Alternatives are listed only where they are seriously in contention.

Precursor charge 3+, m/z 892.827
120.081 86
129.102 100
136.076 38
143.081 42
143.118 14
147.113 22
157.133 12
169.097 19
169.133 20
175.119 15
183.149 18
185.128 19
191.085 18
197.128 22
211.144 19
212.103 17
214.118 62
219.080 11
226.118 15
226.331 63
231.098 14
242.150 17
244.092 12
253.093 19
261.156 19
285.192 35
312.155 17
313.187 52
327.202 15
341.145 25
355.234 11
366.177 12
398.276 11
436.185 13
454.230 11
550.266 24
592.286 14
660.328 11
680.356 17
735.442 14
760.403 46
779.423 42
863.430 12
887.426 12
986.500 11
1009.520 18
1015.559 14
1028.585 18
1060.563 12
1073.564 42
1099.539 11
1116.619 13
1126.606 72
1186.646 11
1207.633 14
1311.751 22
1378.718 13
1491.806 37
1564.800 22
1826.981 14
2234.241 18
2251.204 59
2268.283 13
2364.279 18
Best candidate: AAAVLPVLDLAQRQNGWLPISAMNK
Reliability: 0.90
Intensity explained: 33%; Bonds covered: 9 of 24; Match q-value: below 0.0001; Protein match: NADH dehydrogenase [ubiquinone] flavoprotein 2, mitochondrial (Ndufv2, P19234); Precursor neutral mass: 2675.459 Da
Ions assigned: y1-H2O 129.102; b2 143.081; y1 147.113; b3 214.118; AAV internal 242.150; y2 261.156; a4 285.192; b4 313.187; AAVL internal 355.234; y5 550.266; y7 760.403; y16 1826.981; y20 2251.204; y21 2364.279
Another precursor seems to contribute: IANLMHVPPSLFTEPNEISQYLPIKEAVC(cam)EK, 4+, precursor 892.71. Ions: b2 185.128; y3 436.185; b6 680.356; b7 779.423; y7 863.430; b10 1060.563; y9 1073.564; y10 1186.646; y13 1564.800

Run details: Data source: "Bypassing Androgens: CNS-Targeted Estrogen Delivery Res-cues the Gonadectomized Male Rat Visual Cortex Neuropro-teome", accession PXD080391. The sample under study is from Rattus norvegicus. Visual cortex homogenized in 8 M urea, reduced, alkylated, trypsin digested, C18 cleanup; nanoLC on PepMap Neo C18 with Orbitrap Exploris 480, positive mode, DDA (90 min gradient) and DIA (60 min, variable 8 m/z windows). Recorded for this sample: strain: Brown Norway; material: visual cortex; treatment: orchiectomy. Digestion of the proteins employed trypsin. Acquisition instrument: Orbitrap Exploris 480.